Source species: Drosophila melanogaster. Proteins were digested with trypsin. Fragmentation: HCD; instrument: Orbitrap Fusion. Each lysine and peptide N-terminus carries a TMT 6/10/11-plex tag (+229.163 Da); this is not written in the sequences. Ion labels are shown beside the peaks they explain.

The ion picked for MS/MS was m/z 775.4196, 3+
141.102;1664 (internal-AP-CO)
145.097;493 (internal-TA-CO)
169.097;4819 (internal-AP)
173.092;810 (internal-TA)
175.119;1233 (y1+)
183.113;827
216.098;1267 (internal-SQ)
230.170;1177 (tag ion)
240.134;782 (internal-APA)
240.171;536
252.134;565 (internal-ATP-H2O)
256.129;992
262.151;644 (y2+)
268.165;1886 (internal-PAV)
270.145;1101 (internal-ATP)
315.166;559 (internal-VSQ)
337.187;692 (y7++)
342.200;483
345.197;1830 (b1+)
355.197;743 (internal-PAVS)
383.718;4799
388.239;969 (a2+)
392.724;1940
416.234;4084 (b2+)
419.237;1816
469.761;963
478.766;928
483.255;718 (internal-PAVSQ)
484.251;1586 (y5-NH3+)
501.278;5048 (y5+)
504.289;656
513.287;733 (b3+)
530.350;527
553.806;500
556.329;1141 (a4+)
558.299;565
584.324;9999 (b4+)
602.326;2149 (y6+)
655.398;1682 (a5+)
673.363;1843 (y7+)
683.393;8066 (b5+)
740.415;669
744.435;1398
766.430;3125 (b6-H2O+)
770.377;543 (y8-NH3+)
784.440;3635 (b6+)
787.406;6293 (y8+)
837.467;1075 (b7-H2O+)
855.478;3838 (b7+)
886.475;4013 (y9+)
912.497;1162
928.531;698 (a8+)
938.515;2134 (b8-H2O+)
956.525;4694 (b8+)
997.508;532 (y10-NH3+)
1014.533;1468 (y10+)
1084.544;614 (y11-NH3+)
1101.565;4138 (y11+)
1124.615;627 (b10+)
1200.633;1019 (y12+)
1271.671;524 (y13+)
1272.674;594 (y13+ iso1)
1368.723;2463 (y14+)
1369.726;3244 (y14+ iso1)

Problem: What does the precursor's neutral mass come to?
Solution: By the relation M = (m/z − 1.00728) × 3, M is 2323.237 Da.

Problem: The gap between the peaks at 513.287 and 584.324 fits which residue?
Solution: The peaks are 71.037 apart, matching alanine (A) with residue mass 71.037.

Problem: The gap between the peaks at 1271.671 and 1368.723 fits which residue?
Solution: Measured gap 97.052 versus residue mass 97.053: a match to proline (P).

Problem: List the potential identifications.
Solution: DAPAVTATPAVSQVNATPAASR
Confidence: 99%

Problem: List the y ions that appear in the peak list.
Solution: y1, y2, y5, y6, y7, y8, y9, y10, y11, y12, y13 and y14.

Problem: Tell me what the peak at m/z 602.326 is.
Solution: m/z 602.326 represents y6+, namely the last 6 residues (TPAASR), charge 1+.

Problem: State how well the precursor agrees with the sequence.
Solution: Expected m/z 775.4184; deviation +1.5 ppm.